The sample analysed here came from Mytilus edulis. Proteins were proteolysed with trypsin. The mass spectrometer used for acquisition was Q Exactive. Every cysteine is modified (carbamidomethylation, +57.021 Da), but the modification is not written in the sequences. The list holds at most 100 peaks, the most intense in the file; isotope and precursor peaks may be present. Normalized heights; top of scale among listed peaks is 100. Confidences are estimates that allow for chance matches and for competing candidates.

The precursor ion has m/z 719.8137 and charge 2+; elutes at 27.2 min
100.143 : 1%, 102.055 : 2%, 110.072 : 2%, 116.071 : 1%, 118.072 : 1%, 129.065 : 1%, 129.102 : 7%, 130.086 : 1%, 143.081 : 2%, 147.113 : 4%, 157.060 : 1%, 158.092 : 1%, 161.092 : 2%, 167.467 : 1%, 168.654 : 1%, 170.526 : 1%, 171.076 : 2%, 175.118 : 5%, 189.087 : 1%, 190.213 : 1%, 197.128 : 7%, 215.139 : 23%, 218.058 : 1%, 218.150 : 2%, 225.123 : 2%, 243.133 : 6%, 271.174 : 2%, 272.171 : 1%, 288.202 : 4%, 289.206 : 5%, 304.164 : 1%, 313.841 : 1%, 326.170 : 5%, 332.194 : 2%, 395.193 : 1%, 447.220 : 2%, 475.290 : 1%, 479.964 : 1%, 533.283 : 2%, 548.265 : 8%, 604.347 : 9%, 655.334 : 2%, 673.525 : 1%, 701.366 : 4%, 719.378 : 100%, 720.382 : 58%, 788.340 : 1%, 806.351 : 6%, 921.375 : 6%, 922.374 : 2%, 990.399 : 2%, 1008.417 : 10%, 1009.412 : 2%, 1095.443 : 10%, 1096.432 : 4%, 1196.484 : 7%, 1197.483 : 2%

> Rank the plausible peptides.
ELTSSDEETDNAK
Posterior probability: 99%

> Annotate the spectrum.
a1 102.055
y1-18 129.102
y1-17 130.086
y1 147.113
internal TS-28 161.092
internal TS-18 171.076
internal TS 189.087
a2 215.139
y2 218.150
b2-18 225.123
b2 243.133
b3-18 326.170
y3 332.194
y4 447.220
y5 548.265
y7-18 788.340
y7 806.351
y8 921.375
y8 isotope 922.374
y9-18 990.399
y9 1008.417
y9 isotope 1009.412
y10 1095.443
y11 1196.484
y11 isotope 1197.483